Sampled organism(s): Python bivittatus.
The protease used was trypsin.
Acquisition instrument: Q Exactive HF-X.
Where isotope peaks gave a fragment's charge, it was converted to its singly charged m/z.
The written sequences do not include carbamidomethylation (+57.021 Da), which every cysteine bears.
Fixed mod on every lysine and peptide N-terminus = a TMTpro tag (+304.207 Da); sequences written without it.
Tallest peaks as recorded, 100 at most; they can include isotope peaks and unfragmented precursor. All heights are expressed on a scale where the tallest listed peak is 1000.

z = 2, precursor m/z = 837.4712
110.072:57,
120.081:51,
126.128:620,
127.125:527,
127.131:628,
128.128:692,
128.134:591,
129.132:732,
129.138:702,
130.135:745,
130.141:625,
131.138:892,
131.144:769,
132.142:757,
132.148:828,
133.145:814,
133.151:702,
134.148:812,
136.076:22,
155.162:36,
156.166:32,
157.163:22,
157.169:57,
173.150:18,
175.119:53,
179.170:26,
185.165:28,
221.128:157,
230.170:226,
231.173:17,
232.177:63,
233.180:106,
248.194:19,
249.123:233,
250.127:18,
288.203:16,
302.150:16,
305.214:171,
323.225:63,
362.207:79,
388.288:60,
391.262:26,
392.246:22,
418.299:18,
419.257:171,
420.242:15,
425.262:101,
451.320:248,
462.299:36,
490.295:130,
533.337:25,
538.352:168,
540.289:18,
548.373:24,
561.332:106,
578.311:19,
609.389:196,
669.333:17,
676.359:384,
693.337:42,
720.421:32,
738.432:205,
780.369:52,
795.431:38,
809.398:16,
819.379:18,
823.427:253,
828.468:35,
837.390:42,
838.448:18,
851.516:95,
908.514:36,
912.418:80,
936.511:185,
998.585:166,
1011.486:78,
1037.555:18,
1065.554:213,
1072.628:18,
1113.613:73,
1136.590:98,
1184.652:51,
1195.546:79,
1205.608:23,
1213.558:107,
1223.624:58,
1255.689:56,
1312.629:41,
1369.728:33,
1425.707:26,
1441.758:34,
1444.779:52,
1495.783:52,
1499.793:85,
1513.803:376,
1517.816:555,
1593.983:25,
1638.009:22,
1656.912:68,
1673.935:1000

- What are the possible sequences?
  NAADFIQ[Deamidated]ASK (confidence 0.99)

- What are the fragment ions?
  m/z 451.320: y1
m/z 538.352: y2
m/z 609.389: y3
m/z 738.432: y4
m/z 851.516: y5
m/z 998.585: y6
m/z 1113.613: y7
m/z 1184.652: y8
m/z 1255.689: y9
m/z 419.257: b1
m/z 490.295: b2
m/z 561.332: b3
m/z 676.359: b4
m/z 823.427: b5
m/z 936.511: b6
m/z 1065.554: b7
m/z 1136.590: b8
m/z 1223.624: b9
m/z 720.421: y4-H2O
m/z 1205.608: b9-H2O
m/z 391.262: a1
m/z 462.299: a2
m/z 533.337: a3
m/z 795.431: a5
m/z 908.514: a6
m/z 1037.555: a7
m/z 828.468: parent-H2O^2
m/z 1673.935: parent
m/z 120.081: Imm-F
m/z 305.214: cleaved tag
m/z 126.128: reporter ion
m/z 127.125: reporter ion
m/z 127.131: reporter ion
m/z 128.128: reporter ion
m/z 128.134: reporter ion
m/z 129.132: reporter ion
m/z 129.138: reporter ion
m/z 130.135: reporter ion
m/z 130.141: reporter ion
m/z 131.138: reporter ion
m/z 131.144: reporter ion
m/z 132.142: reporter ion
m/z 132.148: reporter ion
m/z 133.145: reporter ion
m/z 133.151: reporter ion
m/z 134.148: reporter ion

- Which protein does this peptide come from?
  ATP synthase subunit d, mitochondrial (ATP5PD, A0A9F5MX11), residues 100 to 109.

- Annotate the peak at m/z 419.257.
  Peak m/z 419.257 -> b1: the first residue (N), charge 1+.